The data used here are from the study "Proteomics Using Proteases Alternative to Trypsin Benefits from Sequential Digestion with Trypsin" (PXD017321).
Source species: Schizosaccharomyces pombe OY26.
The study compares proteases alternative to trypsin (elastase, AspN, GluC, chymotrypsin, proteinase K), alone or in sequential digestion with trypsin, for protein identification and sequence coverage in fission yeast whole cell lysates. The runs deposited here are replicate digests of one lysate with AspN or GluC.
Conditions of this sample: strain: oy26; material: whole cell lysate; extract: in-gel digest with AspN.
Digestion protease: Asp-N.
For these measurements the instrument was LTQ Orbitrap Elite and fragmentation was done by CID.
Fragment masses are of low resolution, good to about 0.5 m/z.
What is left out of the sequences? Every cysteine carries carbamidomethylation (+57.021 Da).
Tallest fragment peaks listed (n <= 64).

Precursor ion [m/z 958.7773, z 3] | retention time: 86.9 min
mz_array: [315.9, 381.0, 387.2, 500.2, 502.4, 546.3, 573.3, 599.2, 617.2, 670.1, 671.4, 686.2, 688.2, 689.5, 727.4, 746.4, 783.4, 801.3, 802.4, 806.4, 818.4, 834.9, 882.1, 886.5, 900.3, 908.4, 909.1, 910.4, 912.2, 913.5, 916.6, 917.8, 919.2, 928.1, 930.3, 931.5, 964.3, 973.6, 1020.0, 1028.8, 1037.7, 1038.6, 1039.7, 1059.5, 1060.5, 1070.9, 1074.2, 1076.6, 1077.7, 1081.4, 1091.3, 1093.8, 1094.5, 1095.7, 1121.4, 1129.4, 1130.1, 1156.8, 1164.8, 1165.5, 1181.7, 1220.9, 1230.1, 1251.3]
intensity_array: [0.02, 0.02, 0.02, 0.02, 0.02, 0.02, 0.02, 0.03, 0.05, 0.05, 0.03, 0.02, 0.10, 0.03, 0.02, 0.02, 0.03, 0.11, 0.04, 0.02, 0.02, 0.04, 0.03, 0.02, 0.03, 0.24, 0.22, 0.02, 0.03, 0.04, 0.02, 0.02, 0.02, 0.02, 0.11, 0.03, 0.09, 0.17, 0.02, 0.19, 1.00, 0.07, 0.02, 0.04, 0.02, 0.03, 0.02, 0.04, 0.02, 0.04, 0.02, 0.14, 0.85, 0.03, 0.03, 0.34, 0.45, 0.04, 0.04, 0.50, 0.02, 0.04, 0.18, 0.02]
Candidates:
1. DDWEAALEEPEVAENNEVVTEKKET | 90%
Monoisotopic mass: 2873.3091 Da | Mass error: +0.4 ppm | Backbone bonds with an ion: 7 of 24 | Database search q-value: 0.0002 | Protein: Eukaryotic translation initiation factor 5B (SPAC56F8.03, Q10251) | Location: 418-442 | Measured neutral mass: 2873.310 Da | Residues whose order the peaks leave open: D1-W3, P10-T25
Fragment annotation: 908.4: y16++; 1037.7: y18++; 1094.5: y19++; 1129.4: y20++; 1165.5: y21++; 1230.1: y22++; 617.2: b5; 688.2: b6; 801.3: b7; 930.3: b8; 1059.5: b9; 599.2: b5-H2O; 670.1: b6-H2O; 783.4: b7-H2O; 964.3: y17-H2O++ or y17-NH3++; 1028.8: y18-H2O++ or y18-NH3++; 802.4: b7 13C; 1060.5: b9 13C